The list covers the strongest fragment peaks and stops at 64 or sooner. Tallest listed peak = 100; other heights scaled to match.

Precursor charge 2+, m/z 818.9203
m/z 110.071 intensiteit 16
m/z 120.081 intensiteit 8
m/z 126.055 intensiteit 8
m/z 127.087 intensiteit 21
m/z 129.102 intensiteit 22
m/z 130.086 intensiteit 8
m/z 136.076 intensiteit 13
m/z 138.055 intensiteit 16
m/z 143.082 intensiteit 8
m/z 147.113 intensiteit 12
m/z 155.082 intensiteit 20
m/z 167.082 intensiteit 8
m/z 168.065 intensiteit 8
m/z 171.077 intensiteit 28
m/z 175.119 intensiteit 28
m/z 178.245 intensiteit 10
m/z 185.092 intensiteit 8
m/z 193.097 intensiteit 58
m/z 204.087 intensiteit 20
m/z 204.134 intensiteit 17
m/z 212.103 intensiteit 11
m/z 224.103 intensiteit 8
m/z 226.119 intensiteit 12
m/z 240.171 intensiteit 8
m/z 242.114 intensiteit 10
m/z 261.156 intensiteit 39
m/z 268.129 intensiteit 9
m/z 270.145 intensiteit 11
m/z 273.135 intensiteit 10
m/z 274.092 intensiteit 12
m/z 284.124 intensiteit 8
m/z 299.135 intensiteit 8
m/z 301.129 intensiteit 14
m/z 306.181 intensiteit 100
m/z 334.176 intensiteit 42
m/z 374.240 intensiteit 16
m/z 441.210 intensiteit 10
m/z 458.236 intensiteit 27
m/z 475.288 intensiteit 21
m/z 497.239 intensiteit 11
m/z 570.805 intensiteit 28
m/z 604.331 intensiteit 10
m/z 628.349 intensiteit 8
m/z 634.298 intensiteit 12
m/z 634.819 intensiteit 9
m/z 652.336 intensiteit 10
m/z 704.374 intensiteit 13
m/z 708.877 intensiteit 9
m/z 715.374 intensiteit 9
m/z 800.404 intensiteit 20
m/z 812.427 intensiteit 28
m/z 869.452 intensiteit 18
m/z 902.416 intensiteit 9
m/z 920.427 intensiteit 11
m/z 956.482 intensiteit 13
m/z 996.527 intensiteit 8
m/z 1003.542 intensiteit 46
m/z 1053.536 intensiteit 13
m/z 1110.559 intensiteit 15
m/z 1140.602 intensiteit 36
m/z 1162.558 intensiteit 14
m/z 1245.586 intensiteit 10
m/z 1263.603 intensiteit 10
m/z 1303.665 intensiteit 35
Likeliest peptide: [Carbamidomethyl]-YLYHGQTLETLGGK (prob. 75%) / anything else (prob. 25%)
Measured neutral mass: 1635.826 Da
Ion assignments: 306.181 (a2), 193.097 (a1), 1003.542 (y10), 334.176 (b2), 261.156 (y3), 1140.602 (y11), 1303.665 (y12), 570.805 (y11++), 129.102 (y1-H2O), 475.288 (y5), 204.134 (y2), 110.071 (H immonium), 374.240 (y4), 301.129 (internal YH), 1162.558 (b9), 136.076 (Y immonium), 147.113 (y1), 634.298 (b4), 497.239 (b3), 920.427 (b7), 604.331 (y6), 1263.603 (b10), 273.135 (internal YH-CO), 652.336 (y12++), 1245.586 (b10-H2O), 902.416 (b7-H2O), 708.877 (y13++), 130.086 (y1-NH3)

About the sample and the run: The sample material stems from Homo sapiens. Experimental condition: material: intervertebral disc; extract: 4M guanidine hydrochloride extract, tryptic peptides; fraction: high pH reversed-phase fraction 2. The proteins were cleaved with trypsin. Recorded with HCD fragmentation (instrument: Orbitrap Fusion Lumos).